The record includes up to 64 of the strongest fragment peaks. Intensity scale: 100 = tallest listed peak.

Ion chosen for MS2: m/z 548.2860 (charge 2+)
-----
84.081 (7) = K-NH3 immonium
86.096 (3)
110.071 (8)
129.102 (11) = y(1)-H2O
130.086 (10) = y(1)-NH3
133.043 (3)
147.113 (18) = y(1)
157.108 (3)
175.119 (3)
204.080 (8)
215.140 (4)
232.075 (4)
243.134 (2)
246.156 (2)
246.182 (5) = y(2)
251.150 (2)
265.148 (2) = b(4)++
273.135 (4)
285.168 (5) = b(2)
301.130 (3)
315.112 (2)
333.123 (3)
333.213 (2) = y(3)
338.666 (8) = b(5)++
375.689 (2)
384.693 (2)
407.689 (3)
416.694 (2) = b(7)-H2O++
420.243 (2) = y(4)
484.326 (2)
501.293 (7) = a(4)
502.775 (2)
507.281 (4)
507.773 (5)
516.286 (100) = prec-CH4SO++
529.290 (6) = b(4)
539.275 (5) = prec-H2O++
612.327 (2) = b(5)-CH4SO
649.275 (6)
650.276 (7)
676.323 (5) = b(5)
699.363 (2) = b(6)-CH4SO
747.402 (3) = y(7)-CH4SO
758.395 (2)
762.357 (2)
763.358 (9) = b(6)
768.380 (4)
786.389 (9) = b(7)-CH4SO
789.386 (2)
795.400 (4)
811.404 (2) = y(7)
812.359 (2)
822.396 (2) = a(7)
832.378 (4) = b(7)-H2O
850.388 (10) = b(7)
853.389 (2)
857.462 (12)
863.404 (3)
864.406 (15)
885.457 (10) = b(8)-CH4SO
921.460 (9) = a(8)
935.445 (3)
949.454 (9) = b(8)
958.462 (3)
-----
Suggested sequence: RQPFM[Oxidation]SSVK [0.99]
Error: +2.9 ppm | Intensity explained: 65% | Backbone bonds with an ion: 6 of 8 | Source protein: Dense granule protein 3 (GRA3, B6KEU8) | Protein positions: 192-200 | Taxon: Toxoplasma gondii | Residues whose order the peaks leave open: R1-Q2, P3-F4
Likely also present: C[Carbamidomethyl]ATLC[Carbamidomethyl]NEAR, charge 2, m/z 547.74; its peaks: y(1) 175.119, b(2) 232.075, y(2) 246.156, b(3) 333.123, y(5) 649.275, y(6) 762.357, y(7) 863.404

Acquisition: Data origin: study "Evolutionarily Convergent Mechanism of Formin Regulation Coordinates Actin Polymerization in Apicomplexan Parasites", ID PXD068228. Sample source (organism): Toxoplasma gondii ME49. Sample conditions: strain: ME49; extract: in-gel tryptic digest. Digest: trypsin. MS/MS acquired on Orbitrap Eclipse.